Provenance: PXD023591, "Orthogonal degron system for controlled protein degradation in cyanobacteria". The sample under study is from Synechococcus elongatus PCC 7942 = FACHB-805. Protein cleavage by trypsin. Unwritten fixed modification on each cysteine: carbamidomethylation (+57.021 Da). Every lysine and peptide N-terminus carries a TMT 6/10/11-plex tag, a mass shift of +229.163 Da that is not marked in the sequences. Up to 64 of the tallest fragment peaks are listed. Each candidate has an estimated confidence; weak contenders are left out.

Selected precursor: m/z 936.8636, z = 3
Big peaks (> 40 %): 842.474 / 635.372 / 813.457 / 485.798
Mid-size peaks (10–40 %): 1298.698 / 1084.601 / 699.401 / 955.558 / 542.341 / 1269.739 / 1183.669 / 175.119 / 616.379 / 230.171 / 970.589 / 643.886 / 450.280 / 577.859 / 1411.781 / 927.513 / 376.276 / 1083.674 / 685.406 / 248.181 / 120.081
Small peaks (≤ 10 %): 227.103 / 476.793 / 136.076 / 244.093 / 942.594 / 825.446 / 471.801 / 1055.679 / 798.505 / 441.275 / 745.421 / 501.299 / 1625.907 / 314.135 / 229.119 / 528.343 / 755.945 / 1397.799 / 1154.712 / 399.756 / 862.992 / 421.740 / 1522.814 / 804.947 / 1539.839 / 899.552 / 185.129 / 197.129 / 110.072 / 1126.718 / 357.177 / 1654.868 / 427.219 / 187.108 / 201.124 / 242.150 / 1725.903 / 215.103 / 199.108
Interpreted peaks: 175.12 [y_1+ +R] | 616.38 [y_5+] | 745.42 [y_6+ +E] | 842.47 [y_7+ +P] | 421.74 [y_7++] | 955.56 [y_8+ +I] | 1084.60 [y_9+ +E] | 1183.67 [y_10+ +V] | 1298.70 [y_11+ +D] | 1411.78 [y_12+ +L] | 1539.84 [y_13+ +Q] | 1654.87 [y_14+ +D] | 1725.90 [y_15+ +A] | 501.30 [b_2+ +RD] | 798.51 [b_5+ +AIL] | 399.76 [b_5++] | 899.55 [b_6+ +T] | 450.28 [b_6++] | 970.59 [b_7+ +A] | 485.80 [b_7++] | 1083.67 [b_8+ +L] | 542.34 [b_8++] | 1154.71 [b_9+ +A] | 577.86 [b_9++] | 1269.74 [b_10+ +D] | 635.37 [b_10++] | 1397.80 [b_11+ +Q] | 699.40 [b_11++] | 755.95 [b_12++ +L] | 1625.91 [b_13+ +D] | 813.46 [b_13++] | 862.99 [b_14++ +V] | 927.51 [b_15++ +E] | 825.45 [y_7-NH3+] | 1522.81 [y_13-NH3+] | 242.15 [b_2-H2O++] | 441.28 [b_6-H2O++] | 476.79 [b_7-H2O++] | 804.95 [b_13-NH3++] | 942.59 [a_7+] | 1055.68 [a_8+] | 1126.72 [a_9+] | 185.13 [internal-AI] | 187.11 [internal-DV-CO] | 199.11 [internal-PE-CO] | 201.12 [internal-SL] | 215.10 [internal-DV] | 227.10 [internal-PE] | 229.12 [internal-LD] | 244.09 [internal-DQ] | 314.14 [internal-PES] | 357.18 [internal-DQL] | 427.22 [internal-IPES] | 230.17 [cleaved tag]
Proposed sequence: RDAILTALADQLDVEIPESLLQR 99%
Modifications: only the fixed ones; Chemical formula: C120[13C]4H211N32[15N]O40; Monoisotopic mass: 2807.5596 Da; Share of listed intensity explained: 90%; Cleavages seen: 16 of 22; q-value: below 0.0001; Measured neutral mass: 2807.569 Da; Residues whose order the peaks leave open: R1-D2, A3-L5, S19-Q22